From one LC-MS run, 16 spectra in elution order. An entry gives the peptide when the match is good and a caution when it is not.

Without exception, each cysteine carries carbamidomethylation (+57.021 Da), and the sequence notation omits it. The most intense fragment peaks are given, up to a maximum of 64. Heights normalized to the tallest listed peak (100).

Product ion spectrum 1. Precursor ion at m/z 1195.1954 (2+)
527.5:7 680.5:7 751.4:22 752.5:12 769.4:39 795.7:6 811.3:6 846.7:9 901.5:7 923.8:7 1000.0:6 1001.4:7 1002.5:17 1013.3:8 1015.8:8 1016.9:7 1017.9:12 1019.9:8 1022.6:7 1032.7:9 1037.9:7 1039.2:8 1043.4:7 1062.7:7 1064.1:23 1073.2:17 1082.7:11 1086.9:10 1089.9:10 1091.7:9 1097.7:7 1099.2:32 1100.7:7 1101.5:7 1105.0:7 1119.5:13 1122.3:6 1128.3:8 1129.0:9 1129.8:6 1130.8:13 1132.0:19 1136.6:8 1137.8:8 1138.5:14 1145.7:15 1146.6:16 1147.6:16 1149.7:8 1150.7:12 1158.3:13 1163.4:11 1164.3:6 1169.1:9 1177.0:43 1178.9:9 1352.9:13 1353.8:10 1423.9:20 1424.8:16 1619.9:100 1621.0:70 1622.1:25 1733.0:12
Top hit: EGLLATAIPVAPLQLPLSGTTPTK with an M+1 precursor
Chance of being right: 0.65
Other contenders: something else (confidence 0.35)
Fragment ions:
* 1619.9 = y16+
* 1621.0 = y16+ isotope
* 769.4 = b8+
* 751.4 = b8-H2O+
* 1423.9 = y14+
* 1424.8 = y14+ isotope
* 1352.9 = y13+
* 1733.0 = y17+
* 752.5 = b8-H2O+ isotope
* 1353.8 = y13+ isotope
* 901.5 = y9+

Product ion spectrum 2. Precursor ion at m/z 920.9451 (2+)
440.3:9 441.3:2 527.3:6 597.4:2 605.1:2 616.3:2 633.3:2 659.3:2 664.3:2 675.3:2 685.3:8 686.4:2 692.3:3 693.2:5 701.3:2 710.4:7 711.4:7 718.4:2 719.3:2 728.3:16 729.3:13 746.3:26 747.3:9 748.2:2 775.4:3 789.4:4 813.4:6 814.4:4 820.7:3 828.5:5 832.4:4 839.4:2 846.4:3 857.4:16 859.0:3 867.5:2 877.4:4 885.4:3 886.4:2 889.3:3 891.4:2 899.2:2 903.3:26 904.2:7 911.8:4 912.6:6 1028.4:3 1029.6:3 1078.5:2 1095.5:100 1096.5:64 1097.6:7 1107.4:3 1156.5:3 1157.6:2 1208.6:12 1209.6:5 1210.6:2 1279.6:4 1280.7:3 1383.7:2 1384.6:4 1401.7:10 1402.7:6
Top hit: GSDSSQALPGQQGTSPPAR
Chance of being right: 0.90
Other contenders: none close
Fragment ions:
* 1095.5 = y11+
* 1096.5 = y11+ isotope
* 746.3 = b8+
* 728.3 = b8-H2O+
* 1208.6 = y12+
* 1401.7 = b15+
* 747.3 = b8+ isotope
* 440.3 = y4+
* 685.3 = y7+
* 813.4 = y8+
* 527.3 = y5+
* 1402.7 = b15+ isotope
* 1209.6 = y12+ isotope
* 814.4 = y8+ isotope
* 1279.6 = y13+
* 1384.6 = b15-NH3+
* 1156.5 = b12+
* 1028.4 = b11+
* 1280.7 = y13+ isotope
* 1029.6 = b11+ isotope
* 441.3 = y4+ isotope
* 686.4 = y7+ isotope
* 1157.6 = b12+ isotope
* 718.4 = a8+
* 1383.7 = b15-H2O+
* 633.3 = b7+
* 616.3 = b7-NH3+

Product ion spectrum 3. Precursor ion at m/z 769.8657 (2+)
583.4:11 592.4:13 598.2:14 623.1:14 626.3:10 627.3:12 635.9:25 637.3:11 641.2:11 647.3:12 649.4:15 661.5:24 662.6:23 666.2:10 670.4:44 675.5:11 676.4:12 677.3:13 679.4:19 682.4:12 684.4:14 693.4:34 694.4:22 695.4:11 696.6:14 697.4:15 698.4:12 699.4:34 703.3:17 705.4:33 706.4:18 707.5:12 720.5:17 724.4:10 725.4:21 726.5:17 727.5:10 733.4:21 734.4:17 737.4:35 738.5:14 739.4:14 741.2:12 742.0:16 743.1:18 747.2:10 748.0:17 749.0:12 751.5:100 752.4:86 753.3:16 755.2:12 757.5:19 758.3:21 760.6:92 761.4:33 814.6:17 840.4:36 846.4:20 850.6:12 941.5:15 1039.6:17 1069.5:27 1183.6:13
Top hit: TIGHGQVFTQNSSY
Chance of being right: 0.99
Other contenders: none close
Fragment ions:
* 760.6 = prec-H2O++
* 840.4 = b8+
* 693.4 = b7+
* 699.4 = y6+
* 1069.5 = b10+
* 846.4 = y7+
* 941.5 = b9+
* 598.2 = y5+
* 1183.6 = b11+

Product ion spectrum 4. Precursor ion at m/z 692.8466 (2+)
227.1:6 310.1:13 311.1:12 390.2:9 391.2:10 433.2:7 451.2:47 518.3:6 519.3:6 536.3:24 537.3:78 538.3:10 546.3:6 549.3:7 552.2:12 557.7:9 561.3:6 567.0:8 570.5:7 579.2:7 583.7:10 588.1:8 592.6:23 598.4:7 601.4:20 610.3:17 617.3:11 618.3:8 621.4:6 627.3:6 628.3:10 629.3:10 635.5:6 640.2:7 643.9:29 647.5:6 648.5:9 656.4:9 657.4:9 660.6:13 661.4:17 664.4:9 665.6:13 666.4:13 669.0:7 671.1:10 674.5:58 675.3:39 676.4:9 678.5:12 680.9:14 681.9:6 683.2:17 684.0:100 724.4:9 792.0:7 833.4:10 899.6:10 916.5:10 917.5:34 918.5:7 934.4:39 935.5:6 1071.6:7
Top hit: QNAPHITATPTSF
Chance of being right: 0.99
Other contenders: none close
Fragment ions:
* 684.0 = prec-H2O++
* 451.2 = y4+
* 934.4 = b9+
* 917.5 = b9-NH3+
* 536.3 = y10++
* 661.4 = b6+
* 610.3 = b12++
* 552.2 = y5+
* 916.5 = b9-H2O+
* 833.4 = b8+
* 724.4 = y7+
* 918.5 = b9-NH3+ isotope
* 433.2 = y4-H2O+
* 1071.6 = y10+
* 935.5 = b9+ isotope

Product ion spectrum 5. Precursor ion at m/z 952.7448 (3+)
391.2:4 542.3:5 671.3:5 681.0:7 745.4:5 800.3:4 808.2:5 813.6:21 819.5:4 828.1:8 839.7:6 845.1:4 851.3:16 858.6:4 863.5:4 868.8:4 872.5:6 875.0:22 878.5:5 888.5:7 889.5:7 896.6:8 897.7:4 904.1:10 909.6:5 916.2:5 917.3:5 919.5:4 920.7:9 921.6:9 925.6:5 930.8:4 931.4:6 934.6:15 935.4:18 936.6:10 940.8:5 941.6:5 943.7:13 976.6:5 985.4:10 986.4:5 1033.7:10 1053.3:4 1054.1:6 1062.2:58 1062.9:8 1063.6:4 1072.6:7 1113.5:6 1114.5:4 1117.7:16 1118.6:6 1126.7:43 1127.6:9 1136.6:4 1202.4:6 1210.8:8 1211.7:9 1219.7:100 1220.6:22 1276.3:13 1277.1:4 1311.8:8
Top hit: FSAIWEGNCHFEQHQGQEEGYFR
Chance of being right: 0.99
Other contenders: none close
Fragment ions:
* 1219.7 = y19++
* 1062.2 = y17++
* 1126.7 = y18++
* 875.0 = y21+++
* 813.6 = y19+++
* 851.3 = y20+++
* 1117.7 = y18-H2O++
* 1276.3 = y20++
* 985.4 = y8+
* 1033.7 = y16++
* 904.1 = y22+++
* 1311.8 = y21++
* 828.1 = y13++
* 896.6 = y14++
* 872.5 = b14++
* 1202.4 = b10+
* 1113.5 = y9+
* 976.6 = y15++
* 986.4 = y8+ isotope
* 542.3 = y4+
* 671.3 = y5+
* 800.3 = y6+
* 1114.5 = y9+ isotope

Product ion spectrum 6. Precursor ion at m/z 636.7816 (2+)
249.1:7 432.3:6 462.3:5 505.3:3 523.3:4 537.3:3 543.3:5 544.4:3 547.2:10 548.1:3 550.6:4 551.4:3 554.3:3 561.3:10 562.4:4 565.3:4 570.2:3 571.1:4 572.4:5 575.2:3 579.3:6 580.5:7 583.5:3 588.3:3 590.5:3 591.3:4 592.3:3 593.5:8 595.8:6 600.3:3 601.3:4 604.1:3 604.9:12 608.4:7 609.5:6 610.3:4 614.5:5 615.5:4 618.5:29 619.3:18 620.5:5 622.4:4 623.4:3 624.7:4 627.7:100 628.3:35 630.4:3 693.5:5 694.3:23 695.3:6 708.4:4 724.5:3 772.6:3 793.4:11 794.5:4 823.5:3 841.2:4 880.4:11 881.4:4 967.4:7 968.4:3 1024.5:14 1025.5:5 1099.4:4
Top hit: M(ox)TGSSVFDYIH
Chance of being right: 0.99
Other contenders: none close
Fragment ions:
* 627.7 = prec-H2O++
* 694.3 = y5+
* 1024.5 = y9+
* 880.4 = y7+
* 793.4 = y6+
* 561.3 = b6-H2O+
* 547.2 = y4+
* 967.4 = y8+
* 249.1 = b2+
* 695.3 = y5+ isotope
* 579.3 = b6+
* 432.3 = y3+
* 1025.5 = y9+ isotope
* 881.4 = y7+ isotope
* 708.4 = b7-H2O+
* 562.4 = b6-H2O+ isotope
* 794.5 = y6+ isotope
* 548.1 = y4+ isotope
* 968.4 = y8+ isotope

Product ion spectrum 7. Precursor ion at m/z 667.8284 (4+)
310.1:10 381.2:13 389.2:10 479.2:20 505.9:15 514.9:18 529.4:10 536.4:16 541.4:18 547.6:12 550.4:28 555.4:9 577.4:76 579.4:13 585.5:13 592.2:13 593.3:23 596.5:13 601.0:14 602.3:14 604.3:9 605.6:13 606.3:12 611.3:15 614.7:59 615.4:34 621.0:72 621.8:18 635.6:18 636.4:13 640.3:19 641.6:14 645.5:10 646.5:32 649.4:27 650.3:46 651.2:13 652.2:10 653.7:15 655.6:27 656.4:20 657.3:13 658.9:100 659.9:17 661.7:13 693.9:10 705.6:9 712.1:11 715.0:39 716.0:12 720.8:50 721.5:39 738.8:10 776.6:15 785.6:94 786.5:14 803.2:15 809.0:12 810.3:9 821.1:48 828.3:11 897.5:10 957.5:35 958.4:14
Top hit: PSHDYDISLAELSSPVPYTNAVHR
Chance of being right: 0.90
Other contenders: none close
Fragment ions:
* 785.6 = y14++
* 577.4 = y10++
* 621.0 = y11++
* 614.7 = y17+++ or b11++
* 720.8 = y13++
* 821.1 = y15++
* 715.0 = b13++
* 957.5 = y8+
* 550.4 = b10++
* 514.9 = b9++
* 958.4 = y8+ isotope
* 828.3 = b7+

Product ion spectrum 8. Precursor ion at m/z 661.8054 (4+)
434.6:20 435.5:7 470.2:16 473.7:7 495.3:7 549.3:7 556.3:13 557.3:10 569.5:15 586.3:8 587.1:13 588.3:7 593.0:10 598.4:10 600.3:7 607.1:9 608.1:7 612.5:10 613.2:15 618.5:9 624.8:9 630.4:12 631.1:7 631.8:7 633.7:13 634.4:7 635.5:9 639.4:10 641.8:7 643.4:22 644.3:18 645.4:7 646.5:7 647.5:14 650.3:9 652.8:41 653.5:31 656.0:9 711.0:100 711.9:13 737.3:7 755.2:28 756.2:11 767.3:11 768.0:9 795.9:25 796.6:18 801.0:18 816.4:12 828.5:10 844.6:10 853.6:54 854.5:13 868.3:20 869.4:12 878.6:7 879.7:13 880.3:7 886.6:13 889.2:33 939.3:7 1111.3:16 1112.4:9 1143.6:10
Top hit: CDDCGFLADGLSGLNVHIAM(ox)KHPT
Chance of being right: 0.90
Other contenders: none close
Fragment ions:
* 711.0 = y13++
* 853.6 = y16++
* 889.2 = y17++
* 755.2 = b6+
* 795.9 = y15++
* 868.3 = b7+
* 1111.3 = b10+
* 569.5 = y16+++
* 647.5 = b12-H2O++
* 869.4 = b7+ isotope
* 767.3 = y14++
* 756.2 = b6+ isotope
* 1112.4 = b10+ isotope
* 737.3 = b6-H2O+
* 939.3 = b8+

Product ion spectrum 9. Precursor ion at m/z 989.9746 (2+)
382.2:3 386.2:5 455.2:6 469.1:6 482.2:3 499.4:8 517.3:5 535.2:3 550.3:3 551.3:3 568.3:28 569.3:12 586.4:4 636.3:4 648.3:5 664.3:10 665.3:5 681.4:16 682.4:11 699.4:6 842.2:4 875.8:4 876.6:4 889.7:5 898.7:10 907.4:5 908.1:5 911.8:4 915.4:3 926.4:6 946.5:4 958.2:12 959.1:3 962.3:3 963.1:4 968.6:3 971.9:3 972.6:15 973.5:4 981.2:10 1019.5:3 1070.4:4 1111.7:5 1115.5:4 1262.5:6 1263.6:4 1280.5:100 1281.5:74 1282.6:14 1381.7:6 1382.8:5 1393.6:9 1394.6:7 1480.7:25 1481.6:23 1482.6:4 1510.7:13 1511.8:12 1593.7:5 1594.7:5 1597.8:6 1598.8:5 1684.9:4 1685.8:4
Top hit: SANLISIPIYHATESSEM(ox)
Chance of being right: 0.99
Other contenders: none close
Fragment ions:
* 1280.5 = y11+
* 1281.5 = y11+ isotope
* 568.3 = b6-H2O+
* 1480.7 = y13+
* 1481.6 = y13+ isotope
* 681.4 = b7-H2O+
* 1510.7 = b14+
* 1511.8 = b14+ isotope
* 981.2 = prec-H2O++
* 1393.6 = y12+
* 499.4 = b5+
* 1394.6 = y12+ isotope
* 699.4 = b7+
* 469.1 = y4+
* 1262.5 = y11-H2O+
* 1381.7 = b13+
* 1597.8 = b15+
* 1598.8 = b15+ isotope
* 1382.8 = b13+ isotope
* 1594.7 = y14+ isotope
* 907.4 = y8+
* 1593.7 = y14+
* 386.2 = b4+
* 946.5 = y17++
* 1685.8 = b16+ isotope
* 586.4 = b6+
* 1070.4 = y9+
* 1684.9 = b16+
* 482.2 = b5-NH3+
* 382.2 = y3+

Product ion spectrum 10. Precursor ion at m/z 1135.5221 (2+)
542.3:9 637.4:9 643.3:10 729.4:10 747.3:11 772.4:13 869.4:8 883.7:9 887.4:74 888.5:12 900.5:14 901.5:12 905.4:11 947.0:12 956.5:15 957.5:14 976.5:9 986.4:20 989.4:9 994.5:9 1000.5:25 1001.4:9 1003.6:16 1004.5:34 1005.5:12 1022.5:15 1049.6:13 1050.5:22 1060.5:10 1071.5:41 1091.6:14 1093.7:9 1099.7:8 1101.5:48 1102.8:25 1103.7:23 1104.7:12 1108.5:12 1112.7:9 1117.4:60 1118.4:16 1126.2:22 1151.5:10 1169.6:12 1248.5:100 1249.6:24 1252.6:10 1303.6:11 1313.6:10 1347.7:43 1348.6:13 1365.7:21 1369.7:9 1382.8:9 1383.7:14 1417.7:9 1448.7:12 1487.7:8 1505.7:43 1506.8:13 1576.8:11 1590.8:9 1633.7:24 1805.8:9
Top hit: YTLSGDGAGTVFTIDETTGDIH
Chance of being right: 0.99
Other contenders: none close
Fragment ions:
* 1248.5 = y11+
* 887.4 = y8+
* 1101.5 = y10+
* 1505.7 = y14+
* 1347.7 = y12+
* 1004.5 = b11-H2O+
* 1000.5 = y9+
* 1633.7 = y16+
* 1249.6 = y11+ isotope
* 1365.7 = b14-H2O+
* 1003.6 = y20++
* 1022.5 = b11+
* 1383.7 = b14+
* 1506.8 = y14+ isotope
* 1348.6 = y12+ isotope
* 772.4 = y7+
* 947.0 = y19++
* 1005.5 = b11-H2O+ isotope
* 1169.6 = b12+
* 888.5 = y8+ isotope
* 1448.7 = y13+
* 905.4 = b10-H2O+
* 747.3 = b8-H2O+
* 1576.8 = y15+
* 1252.6 = b13-H2O+
* 643.3 = y6+
* 1151.5 = b12-H2O+
* 542.3 = y5+
* 637.4 = b6+
* 1001.4 = y9+ isotope
* 1805.8 = y18+
* 1487.7 = y14-H2O+
* 869.4 = y8-H2O+

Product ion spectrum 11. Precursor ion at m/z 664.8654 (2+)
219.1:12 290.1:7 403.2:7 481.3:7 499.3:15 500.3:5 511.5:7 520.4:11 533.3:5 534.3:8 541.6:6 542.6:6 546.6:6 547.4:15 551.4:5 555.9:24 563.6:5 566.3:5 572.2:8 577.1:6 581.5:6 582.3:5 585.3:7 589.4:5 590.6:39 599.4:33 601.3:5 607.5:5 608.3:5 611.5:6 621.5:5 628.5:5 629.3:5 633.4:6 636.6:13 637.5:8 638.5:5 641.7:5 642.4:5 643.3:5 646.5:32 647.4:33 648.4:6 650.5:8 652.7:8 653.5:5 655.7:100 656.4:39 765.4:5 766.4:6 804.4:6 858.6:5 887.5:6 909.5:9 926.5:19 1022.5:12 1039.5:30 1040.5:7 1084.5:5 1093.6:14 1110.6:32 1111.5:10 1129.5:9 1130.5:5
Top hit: QAEIAHLYIASL
Chance of being right: 0.99
Other contenders: none close
Fragment ions:
* 655.7 = prec-H2O++
* 599.4 = b11++
* 1110.6 = b10+
* 1039.5 = b9+
* 555.9 = b10++
* 926.5 = b8+
* 1093.6 = b10-NH3+
* 1022.5 = b9-NH3+
* 219.1 = y2+
* 520.4 = b9++
* 1111.5 = b10+ isotope
* 1129.5 = y10+
* 909.5 = b8-NH3+
* 290.1 = y3+
* 1040.5 = b9+ isotope
* 403.2 = y4+
* 887.5 = y8+
* 633.4 = b6-NH3+
* 566.3 = y5+
* 1130.5 = y10+ isotope

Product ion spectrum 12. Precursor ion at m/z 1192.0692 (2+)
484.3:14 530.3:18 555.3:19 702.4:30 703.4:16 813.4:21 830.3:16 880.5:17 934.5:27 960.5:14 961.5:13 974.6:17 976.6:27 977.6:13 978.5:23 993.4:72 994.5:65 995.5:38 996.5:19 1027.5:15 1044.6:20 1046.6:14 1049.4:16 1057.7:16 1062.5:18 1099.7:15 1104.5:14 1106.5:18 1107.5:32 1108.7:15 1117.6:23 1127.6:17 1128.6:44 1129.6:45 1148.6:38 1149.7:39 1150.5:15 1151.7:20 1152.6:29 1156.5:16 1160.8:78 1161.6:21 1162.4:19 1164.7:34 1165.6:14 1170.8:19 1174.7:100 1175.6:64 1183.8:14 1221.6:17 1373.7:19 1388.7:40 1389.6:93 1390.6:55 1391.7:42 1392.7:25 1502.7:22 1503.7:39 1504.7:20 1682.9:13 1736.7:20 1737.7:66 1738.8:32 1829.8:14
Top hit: VGLYTISM(ox)NPANIYQFAVGGHD
Chance of being right: 0.90
Other contenders: none close
Fragment ions:
* 993.4 = y9+
* 1388.7 = y13+
* 702.4 = y7+
* 978.5 = b9-NH3+
* 1502.7 = y14+
* 813.4 = y8-NH3+
* 1736.7 = y16+
* 555.3 = y6+
* 1373.7 = b13-NH3+
* 1106.5 = y10+
* 703.4 = y7+ isotope
* 1057.7 = y19++
* 830.3 = y8+
* 484.3 = y5+

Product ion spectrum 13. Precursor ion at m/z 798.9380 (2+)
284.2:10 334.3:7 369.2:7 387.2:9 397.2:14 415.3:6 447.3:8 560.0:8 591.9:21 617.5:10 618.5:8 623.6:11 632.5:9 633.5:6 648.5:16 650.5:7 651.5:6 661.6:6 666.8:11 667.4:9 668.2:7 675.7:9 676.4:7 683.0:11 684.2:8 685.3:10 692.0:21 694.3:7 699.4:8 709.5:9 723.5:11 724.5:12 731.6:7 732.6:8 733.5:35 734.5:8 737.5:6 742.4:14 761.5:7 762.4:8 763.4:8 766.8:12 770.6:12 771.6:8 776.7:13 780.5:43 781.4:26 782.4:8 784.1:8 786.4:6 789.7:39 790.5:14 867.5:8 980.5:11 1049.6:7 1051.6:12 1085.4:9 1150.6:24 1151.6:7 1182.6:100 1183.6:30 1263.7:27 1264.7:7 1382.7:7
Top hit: ITSLPAM(ox)HLGLLSDL
Chance of being right: 0.99
Other contenders: none close
Fragment ions:
* 1182.6 = y11+
* 789.7 = prec-H2O++
* 733.5 = b14++ or y14-H2O++
* 1183.6 = y11+ isotope
* 1263.7 = b12+
* 1150.6 = b11+
* 692.0 = y13++
* 591.9 = y11++
* 648.5 = y12++
* 742.4 = y14++
* 397.2 = b4-H2O+
* 683.0 = y13-H2O++
* 980.5 = b9+
* 284.2 = b3-H2O+
* 617.5 = y6+
* 632.5 = b12++
* 1085.4 = y10+
* 387.2 = a4+
* 447.3 = y4+
* 334.3 = y3+
* 1151.6 = b11+ isotope
* 1382.7 = y13+
* 1264.7 = b12+ isotope
* 415.3 = b4+

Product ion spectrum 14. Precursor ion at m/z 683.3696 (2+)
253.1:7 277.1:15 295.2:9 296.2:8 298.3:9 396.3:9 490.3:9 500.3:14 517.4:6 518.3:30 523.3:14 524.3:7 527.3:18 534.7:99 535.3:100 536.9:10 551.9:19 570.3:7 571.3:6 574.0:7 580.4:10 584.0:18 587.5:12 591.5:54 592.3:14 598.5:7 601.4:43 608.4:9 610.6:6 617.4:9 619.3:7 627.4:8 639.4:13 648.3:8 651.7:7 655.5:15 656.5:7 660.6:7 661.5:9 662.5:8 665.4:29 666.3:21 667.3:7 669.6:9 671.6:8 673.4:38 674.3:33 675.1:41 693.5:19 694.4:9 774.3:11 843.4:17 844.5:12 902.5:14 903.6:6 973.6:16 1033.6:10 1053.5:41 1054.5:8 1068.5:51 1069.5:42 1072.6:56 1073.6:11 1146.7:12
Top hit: LALPGAGIPFWSH
Chance of being right: 0.90
Other contenders: none close
Fragment ions:
* 534.7 = y10++
* 591.5 = y11++
* 1068.5 = y10+
* 1069.5 = y10+ isotope
* 673.4 = y5+
* 693.5 = b8+
* 843.4 = y7+
* 523.3 = b6+
* 844.5 = y7+ isotope
* 580.4 = b7+
* 298.3 = b3+
* 694.4 = b8+ isotope

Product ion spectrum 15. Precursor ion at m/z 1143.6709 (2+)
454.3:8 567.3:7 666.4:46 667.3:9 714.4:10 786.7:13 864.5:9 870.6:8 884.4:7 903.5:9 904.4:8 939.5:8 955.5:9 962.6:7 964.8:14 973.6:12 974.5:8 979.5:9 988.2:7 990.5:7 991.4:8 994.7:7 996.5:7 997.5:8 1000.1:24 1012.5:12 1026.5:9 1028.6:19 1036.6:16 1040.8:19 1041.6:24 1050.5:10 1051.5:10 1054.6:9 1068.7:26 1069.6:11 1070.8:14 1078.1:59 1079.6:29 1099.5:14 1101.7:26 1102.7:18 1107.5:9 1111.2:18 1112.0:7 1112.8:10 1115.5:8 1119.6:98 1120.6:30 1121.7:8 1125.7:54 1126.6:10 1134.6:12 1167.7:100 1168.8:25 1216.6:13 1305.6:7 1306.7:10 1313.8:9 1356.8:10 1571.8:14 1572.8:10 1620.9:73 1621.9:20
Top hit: ILIHGLQGASEPPPPLPPLAGVL
Chance of being right: 0.90
Other contenders: none close
Fragment ions:
* 1167.7 = y12+
* 1119.6 = b11+
* 1620.9 = b16+
* 1078.1 = b22++ or y22-H2O++
* 666.4 = y7+
* 1120.6 = b11+ isotope
* 1101.7 = b11-H2O+
* 1168.8 = y12+ isotope
* 1000.1 = b20++
* 1028.6 = b21++
* 1102.7 = b11-H2O+ isotope
* 1070.8 = y11+
* 1216.6 = b12+
* 973.6 = y10+
* 1134.6 = prec-H2O++
* 903.5 = b9+
* 667.3 = y7+ isotope
* 1313.8 = b13+
* 974.5 = y10+ isotope
* 454.3 = y5-H2O+
* 990.5 = b10+
* 962.6 = a10+

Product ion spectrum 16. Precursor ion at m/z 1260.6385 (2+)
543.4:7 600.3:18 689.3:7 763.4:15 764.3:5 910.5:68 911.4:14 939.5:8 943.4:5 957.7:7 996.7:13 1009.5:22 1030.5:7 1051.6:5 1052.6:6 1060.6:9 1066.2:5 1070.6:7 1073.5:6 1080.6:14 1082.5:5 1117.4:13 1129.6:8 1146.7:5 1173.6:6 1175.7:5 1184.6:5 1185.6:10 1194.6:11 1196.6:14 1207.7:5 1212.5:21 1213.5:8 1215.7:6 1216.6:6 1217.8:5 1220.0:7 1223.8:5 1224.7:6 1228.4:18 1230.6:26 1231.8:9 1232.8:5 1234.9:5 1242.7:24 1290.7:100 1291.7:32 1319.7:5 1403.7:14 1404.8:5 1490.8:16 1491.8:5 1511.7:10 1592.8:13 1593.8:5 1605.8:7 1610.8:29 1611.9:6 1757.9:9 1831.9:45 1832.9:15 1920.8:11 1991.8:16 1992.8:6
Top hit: LQWTCPEDSLPLAVFYGPLDAK
Chance of being right: 0.90
Other contenders: none close
Fragment ions:
* 1290.7 = y12+
* 910.5 = y8+
* 1831.9 = y17+
* 1291.7 = y12+ isotope
* 1610.8 = b14+
* 1230.6 = b10+
* 1009.5 = y9+
* 1212.5 = b10-H2O+
* 600.3 = y6+
* 1490.8 = y14+
* 1991.8 = y18+
* 763.4 = y7+
* 1832.9 = y17+ isotope
* 1080.6 = y10+
* 1403.7 = y13+
* 911.4 = y8+ isotope
* 1592.8 = b14-H2O+
* 996.7 = y18++
* 1117.4 = b9+
* 1920.8 = b16+
* 1511.7 = b13+
* 1757.9 = b15+
* 1231.8 = b10+ isotope
* 689.3 = b5+
* 543.4 = y5+
* 1605.8 = y15+
* 1030.5 = b8+
* 1611.9 = b14+ isotope
* 1992.8 = y18+ isotope
* 1404.8 = y13+ isotope
* 1175.7 = y11-H2O+
* 764.3 = y7+ isotope
* 1491.8 = y14+ isotope

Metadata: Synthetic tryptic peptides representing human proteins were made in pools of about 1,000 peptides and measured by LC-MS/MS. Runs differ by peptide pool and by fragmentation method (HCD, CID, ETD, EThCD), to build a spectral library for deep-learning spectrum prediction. The sample: run type: standard; material: synthetic tryptic peptide pool. The mass spectrometer used was Orbitrap Fusion ETD, with CID as the fragmentation method. MS2 resolution: low (0.5 m/z tolerance). Source: synthetic peptides.